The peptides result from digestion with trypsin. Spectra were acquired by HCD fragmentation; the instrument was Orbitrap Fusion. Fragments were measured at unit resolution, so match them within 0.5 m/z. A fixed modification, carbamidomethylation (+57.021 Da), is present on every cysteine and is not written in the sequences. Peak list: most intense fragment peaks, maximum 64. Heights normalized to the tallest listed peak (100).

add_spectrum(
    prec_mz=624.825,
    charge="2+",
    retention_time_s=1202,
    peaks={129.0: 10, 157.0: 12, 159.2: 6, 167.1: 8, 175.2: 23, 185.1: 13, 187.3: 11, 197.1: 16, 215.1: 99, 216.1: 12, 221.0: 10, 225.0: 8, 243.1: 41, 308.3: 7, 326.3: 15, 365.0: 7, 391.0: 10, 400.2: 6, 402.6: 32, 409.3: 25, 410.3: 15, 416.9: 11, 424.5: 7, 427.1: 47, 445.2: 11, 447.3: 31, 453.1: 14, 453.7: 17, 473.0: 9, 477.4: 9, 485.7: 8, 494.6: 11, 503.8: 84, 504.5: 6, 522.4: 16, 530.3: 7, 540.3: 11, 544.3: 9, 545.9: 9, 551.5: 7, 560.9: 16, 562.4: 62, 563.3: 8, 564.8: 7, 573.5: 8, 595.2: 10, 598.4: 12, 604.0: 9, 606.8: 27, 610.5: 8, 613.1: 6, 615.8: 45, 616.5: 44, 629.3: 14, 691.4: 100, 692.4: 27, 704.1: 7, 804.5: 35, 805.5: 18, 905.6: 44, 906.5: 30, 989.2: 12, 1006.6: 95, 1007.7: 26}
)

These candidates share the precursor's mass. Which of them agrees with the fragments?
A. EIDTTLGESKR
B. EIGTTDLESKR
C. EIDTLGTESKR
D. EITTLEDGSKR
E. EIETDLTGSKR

Pick D, EITTLEDGSKR.

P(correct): 0.99
Interpreted peaks: y1 175.2, a2 215.1, b2-H2O 225.0, b2 243.1, b3-H2O 326.3, y7^2 402.6, b4 445.2, y4 447.3, y9^2 503.8, b5-H2O 540.3, y10-H2O^2 551.5, y5 562.4, y5 isotope 563.3, precursor-H2O^2 615.8, y6 691.4, y6 isotope 692.4, y7 804.5, y7 isotope 805.5, y8 905.6, y8 isotope 906.5, y9 1006.6, y9 isotope 1007.7